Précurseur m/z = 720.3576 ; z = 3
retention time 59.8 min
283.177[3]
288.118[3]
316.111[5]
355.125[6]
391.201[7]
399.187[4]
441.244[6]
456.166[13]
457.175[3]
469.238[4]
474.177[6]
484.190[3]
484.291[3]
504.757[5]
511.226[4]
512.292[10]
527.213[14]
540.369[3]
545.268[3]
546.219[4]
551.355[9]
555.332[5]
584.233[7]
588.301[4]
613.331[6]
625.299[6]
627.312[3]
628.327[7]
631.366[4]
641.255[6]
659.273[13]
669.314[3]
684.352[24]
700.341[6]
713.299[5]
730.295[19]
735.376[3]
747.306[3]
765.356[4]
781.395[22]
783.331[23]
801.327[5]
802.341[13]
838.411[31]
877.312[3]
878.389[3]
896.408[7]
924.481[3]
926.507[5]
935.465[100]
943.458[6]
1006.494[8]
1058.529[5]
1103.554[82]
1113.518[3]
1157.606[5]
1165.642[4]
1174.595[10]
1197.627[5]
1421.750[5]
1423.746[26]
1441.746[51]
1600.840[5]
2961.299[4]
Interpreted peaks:
- 627.312: y7
- 684.352: y8
- 781.395: y9
- 391.201: y9++
- 838.411: y10
- 935.465: y11
- 1006.494: y12
- 1103.554: y13
- 1174.595: y14
- 316.111: b3
- 474.177: b5
- 659.273: b8
- 730.295: b9
- 801.327: b10
- 355.125: b4-H2O
- 456.166: b5-H2O
- 527.213: b6-H2O
- 584.233: b7-H2O
- 641.255: b8-H2O
- 783.331: b10-H2O
- 896.408: b11-H2O
- 288.118: a3
Call: (ac)-ADSGTAGGAALAAPAPGPGSGGPGPR
Assignment confidence: near certain, 99%
Calculated mass: 2158.0403 Da | Error: +4.9 ppm | Matched intensity: 61% | Neutral mass: 2158.051 Da

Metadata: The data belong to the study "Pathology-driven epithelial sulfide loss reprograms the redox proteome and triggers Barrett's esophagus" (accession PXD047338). This sample is of Homo sapiens origin. Conditions of this sample: material: esophageal biopsy. For digestion, trypsin was used. Recorded on timsTOF Pro 2.